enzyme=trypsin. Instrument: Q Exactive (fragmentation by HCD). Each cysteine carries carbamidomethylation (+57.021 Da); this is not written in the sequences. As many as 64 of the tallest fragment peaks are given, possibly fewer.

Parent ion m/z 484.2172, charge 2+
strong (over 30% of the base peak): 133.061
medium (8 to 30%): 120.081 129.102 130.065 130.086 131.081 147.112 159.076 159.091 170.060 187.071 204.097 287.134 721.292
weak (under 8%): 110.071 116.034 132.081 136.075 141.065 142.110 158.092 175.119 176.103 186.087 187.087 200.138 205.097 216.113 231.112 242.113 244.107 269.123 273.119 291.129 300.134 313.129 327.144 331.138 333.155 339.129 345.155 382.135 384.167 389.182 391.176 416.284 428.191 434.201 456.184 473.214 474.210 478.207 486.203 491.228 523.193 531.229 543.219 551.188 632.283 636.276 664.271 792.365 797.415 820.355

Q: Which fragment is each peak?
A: 116.034 is y1-NH3 | 120.081 is imm. F | 131.081 is a2 | 133.061 is y1 | 141.065 is b2-H2O | 159.076 is b2 | 159.091 is imm. W | 186.087 is y2-H2O | 187.071 is y2-NH3 | 204.097 is y2 | 205.097 is int(FG) | 216.113 is int(GW-CO) | 244.107 is int(GW) | 269.123 is b3-H2O | 273.119 is y3-H2O | 287.134 is b3 | 291.129 is y3 | 313.129 is int(GWS-H2O) | 327.144 is int(WSA-H2O) | 331.138 is int(GWS) | 333.155 is int(GQF) | 345.155 is int(WSA) | 391.176 is int(FGW) | 434.201 is b4 | 473.214 is b5-H2O | 478.207 is int(FGWS) | 491.228 is b5 | 664.271 is y6-NH3

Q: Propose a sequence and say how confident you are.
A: TGQFGWSAN, probability 0.99